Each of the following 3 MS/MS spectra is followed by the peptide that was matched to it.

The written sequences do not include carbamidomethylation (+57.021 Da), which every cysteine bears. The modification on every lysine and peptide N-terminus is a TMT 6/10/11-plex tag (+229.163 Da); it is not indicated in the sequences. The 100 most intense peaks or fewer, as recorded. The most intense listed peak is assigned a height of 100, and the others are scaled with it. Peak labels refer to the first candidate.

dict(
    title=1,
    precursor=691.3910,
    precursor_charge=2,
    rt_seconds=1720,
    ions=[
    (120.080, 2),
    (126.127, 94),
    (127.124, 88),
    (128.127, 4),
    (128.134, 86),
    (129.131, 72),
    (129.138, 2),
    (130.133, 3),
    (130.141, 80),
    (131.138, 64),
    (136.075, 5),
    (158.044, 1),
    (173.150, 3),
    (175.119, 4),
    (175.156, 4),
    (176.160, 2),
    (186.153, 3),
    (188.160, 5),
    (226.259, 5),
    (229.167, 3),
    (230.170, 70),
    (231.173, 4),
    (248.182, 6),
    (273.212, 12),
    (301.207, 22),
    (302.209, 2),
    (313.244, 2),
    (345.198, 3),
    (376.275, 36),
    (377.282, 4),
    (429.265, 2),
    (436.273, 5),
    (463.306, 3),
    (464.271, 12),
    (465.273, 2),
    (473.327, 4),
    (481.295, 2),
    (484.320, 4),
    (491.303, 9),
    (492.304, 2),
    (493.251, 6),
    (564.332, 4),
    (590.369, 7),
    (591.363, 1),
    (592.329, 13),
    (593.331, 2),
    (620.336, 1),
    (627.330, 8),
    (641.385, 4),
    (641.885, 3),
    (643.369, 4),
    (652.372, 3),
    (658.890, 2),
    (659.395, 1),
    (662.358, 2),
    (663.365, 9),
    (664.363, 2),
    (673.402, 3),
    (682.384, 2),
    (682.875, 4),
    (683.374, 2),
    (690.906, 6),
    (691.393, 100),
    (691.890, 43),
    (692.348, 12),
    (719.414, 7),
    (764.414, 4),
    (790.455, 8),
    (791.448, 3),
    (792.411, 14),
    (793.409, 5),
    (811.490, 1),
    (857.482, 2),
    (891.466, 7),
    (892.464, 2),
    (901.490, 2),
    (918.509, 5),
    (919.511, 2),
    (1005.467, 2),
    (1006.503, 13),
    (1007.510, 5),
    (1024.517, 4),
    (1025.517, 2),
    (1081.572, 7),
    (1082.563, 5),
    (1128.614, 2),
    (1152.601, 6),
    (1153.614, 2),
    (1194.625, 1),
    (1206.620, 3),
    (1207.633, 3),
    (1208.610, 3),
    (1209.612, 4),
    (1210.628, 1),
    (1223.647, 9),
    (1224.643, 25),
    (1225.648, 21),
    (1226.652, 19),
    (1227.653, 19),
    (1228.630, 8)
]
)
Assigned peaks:
* 376.275 = y1 +K
* 491.303 = y2 +D
* 590.369 = y3 +V
* 719.414 = y4 +E
* 790.455 = y5 +A
* 918.509 = y6 +Q
* 1081.572 = y7 +Y
* 301.207 = b1 +A
* 464.271 = b2 +Y
* 592.329 = b3 +Q
* 663.365 = b4 +A
* 792.411 = b5 +E
* 1006.503 = b7 +VD
* 901.490 = y6-NH3
* 273.212 = a1
* 436.273 = a2
* 564.332 = a3
* 764.414 = a5
* 682.384 = parent-H2O^2
* 682.875 = parent-NH3^2
* 691.393 = parent^2
* 136.075 = imm(Y)
* 230.170 = cleaved tag
* 126.127 = reporter ion
* 127.124 = reporter ion
* 128.127 = reporter ion
* 128.134 = reporter ion
* 129.131 = reporter ion
* 129.138 = reporter ion
* 130.133 = reporter ion
* 130.141 = reporter ion
* 131.138 = reporter ion
* 231.173 = cleaved tag isotope
* 302.209 = b1 isotope
* 377.282 = y1 isotope
* 465.273 = b2 isotope
* 492.304 = y2 isotope
* 593.331 = b3 isotope
* 664.363 = b4 isotope
* 683.374 = parent-NH3^2 isotope
* 691.890 = parent^2 isotope
* 793.409 = b5 isotope
* 919.511 = y6 isotope
* 1007.510 = b7 isotope
Sequences that fit:
- AYQAEVDK (near certain, 99%)
Cleavages seen: 7 of 7

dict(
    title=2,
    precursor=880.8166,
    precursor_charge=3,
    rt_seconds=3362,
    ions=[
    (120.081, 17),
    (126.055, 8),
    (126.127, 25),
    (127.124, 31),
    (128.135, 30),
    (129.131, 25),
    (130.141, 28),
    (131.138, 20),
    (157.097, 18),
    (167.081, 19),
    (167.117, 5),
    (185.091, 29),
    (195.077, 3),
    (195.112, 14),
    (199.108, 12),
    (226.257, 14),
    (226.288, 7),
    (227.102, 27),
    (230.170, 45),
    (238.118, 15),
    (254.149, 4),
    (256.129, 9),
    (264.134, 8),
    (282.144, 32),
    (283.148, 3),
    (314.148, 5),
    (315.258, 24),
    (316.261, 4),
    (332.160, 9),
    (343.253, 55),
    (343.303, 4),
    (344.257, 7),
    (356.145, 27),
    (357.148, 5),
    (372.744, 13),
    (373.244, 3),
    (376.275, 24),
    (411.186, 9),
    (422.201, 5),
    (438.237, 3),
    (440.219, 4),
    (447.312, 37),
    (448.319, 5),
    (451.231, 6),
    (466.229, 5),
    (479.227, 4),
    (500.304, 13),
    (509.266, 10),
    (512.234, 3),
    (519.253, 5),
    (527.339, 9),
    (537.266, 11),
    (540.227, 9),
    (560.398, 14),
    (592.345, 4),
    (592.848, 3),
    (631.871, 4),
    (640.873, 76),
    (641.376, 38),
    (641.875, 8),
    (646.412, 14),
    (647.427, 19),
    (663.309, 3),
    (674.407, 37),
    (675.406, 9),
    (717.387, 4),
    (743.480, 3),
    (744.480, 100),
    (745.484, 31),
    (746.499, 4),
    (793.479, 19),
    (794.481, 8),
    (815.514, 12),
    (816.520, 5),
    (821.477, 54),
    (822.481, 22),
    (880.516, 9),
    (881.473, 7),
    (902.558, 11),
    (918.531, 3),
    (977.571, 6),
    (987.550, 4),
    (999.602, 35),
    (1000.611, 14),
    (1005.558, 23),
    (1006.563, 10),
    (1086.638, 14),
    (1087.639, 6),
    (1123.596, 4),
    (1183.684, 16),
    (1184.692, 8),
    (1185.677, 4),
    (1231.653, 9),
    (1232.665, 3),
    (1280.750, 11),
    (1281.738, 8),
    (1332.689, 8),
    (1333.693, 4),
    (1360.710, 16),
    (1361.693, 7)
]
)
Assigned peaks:
* 376.275 = y1 +K
* 447.312 = y2 +A
* 560.398 = y3 +I
* 647.427 = y4 +S
* 744.480 = y5 +P
* 372.744 = y5^2
* 815.514 = y6 +A
* 902.558 = y7 +S
* 999.602 = y8 +P
* 500.304 = y8^2
* 1086.638 = y9 +S
* 1183.684 = y10 +P
* 592.345 = y10^2
* 1280.750 = y11 +P
* 640.873 = y11^2
* 343.253 = b1 +I
* 527.339 = b3 +PS
* 674.407 = b4 +F
* 821.477 = b5 +F
* 918.531 = b6 +P
* 1005.558 = b7 +S
* 1231.653 = b9 +PE
* 1360.710 = b10 +E
* 631.871 = y11-H2O^2
* 987.550 = b7-H2O
* 315.258 = a1
* 646.412 = a4
* 793.479 = a5
* 977.571 = a7
* 157.097 = internal PS-CO
* 167.081 = internal PS-H2O
* 167.117 = internal PP-CO
* 185.091 = internal PS
* 195.112 = internal PP
* 199.108 = internal PE-CO
* 227.102 = internal PE
* 238.118 = internal PSA-H2O
* 256.129 = internal PSA
* 264.134 = internal PSP-H2O
* 282.144 = internal PSP
* 314.148 = internal PSF-H2O
* 332.160 = internal PSF
* 356.145 = internal PEE
* 411.186 = internal PSPE
* 466.229 = internal PPSPS
* 479.227 = internal PSFF
* 537.266 = internal PPSPSA
* 540.227 = internal PSPEE
* 663.309 = internal PSFFPS
* 120.081 = imm(F)
* 230.170 = cleaved tag
* 126.127 = reporter ion
* 127.124 = reporter ion
* 128.135 = reporter ion
* 129.131 = reporter ion
* 130.141 = reporter ion
* 131.138 = reporter ion
* 283.148 = internal PSP isotope
* 316.261 = a1 isotope
* 344.257 = b1 isotope
* 357.148 = internal PEE isotope
* 373.244 = y5^2 isotope
* 448.319 = y2 isotope
* 592.848 = y10^2 isotope
* 641.376 = y11^2 isotope
* 641.875 = y11^2 2nd isotope
* 675.406 = b4 isotope
* 745.484 = y5 isotope
* 794.481 = a5 isotope
* 816.520 = y6 isotope
* 822.481 = b5 isotope
* 1000.611 = y8 isotope
* 1006.563 = b7 isotope
* 1087.639 = y9 isotope
* 1184.692 = y10 isotope
* 1232.665 = b9 isotope
Sequences that fit:
- IPSFFPSPEEPPSPSAPSIAK (near certain, 99%)
Cleavages seen: 18 of 20

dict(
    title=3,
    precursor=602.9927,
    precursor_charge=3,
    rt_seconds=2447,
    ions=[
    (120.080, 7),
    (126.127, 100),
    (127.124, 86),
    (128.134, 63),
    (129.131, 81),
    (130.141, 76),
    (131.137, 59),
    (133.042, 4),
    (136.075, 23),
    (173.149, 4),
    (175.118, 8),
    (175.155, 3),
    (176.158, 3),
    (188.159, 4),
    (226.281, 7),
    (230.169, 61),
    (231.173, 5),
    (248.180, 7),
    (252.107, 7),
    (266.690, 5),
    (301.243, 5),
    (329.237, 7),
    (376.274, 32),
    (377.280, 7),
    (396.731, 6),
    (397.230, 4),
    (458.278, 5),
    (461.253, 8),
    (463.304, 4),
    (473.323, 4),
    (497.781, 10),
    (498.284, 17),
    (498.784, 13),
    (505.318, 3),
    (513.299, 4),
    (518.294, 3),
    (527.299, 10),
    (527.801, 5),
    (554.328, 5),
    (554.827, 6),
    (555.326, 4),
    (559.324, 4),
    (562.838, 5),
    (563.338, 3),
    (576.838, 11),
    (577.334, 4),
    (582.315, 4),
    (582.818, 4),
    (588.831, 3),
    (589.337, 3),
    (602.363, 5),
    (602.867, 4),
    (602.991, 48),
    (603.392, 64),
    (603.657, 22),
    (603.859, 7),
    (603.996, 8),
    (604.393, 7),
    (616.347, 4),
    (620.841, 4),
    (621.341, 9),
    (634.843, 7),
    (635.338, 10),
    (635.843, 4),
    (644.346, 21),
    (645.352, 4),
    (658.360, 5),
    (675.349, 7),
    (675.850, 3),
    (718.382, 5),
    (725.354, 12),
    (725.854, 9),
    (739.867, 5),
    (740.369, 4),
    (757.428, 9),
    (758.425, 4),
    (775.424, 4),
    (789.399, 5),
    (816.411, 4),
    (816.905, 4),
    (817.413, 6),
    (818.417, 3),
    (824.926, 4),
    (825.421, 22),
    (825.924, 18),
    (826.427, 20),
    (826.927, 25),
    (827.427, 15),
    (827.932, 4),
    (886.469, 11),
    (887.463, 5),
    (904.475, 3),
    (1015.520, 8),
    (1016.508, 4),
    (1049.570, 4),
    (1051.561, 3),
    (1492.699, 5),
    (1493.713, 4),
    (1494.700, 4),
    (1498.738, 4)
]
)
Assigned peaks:
* 376.274 = y1 +K
* 266.690 = y2^2 +R
* 396.731 = y4^2 +ME
* 461.253 = y5^2 +E
* 582.315 = y7^2 +LE
* 675.349 = y9^2 +GE
* 739.867 = y10^2 +E
* 329.237 = b1 +V
* 458.278 = b2 +E
* 644.346 = b4 +GE
* 757.428 = b5 +L
* 886.469 = b6 +E
* 1015.520 = b7 +E
* 775.424 = y4-NH3
* 904.475 = y5-NH3
* 301.243 = a1
* 616.347 = a4
* 602.991 = parent^3
* 230.169 = cleaved tag
* 126.127 = reporter ion
* 127.124 = reporter ion
* 128.134 = reporter ion
* 129.131 = reporter ion
* 130.141 = reporter ion
* 131.137 = reporter ion
* 231.173 = cleaved tag isotope
* 377.280 = y1 isotope
* 397.230 = y4^2 isotope
* 582.818 = y7^2 isotope
* 645.352 = b4 isotope
* 675.850 = y9^2 isotope
* 740.369 = y10^2 isotope
* 758.425 = b5 isotope
Sequences that fit:
- VEGELEEMERK (near certain, 99%)
Cleavages seen: 8 of 10

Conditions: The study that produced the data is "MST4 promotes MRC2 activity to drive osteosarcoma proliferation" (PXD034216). Sample organism: Homo sapiens. Conditions of this sample: strain: SaOS-2; material: osteosarcoma cells; tmt mix: MST4 overexpression and empty vector control, three replicates each. Digestion of the proteins employed trypsin. These are HCD spectra acquired on Orbitrap Fusion.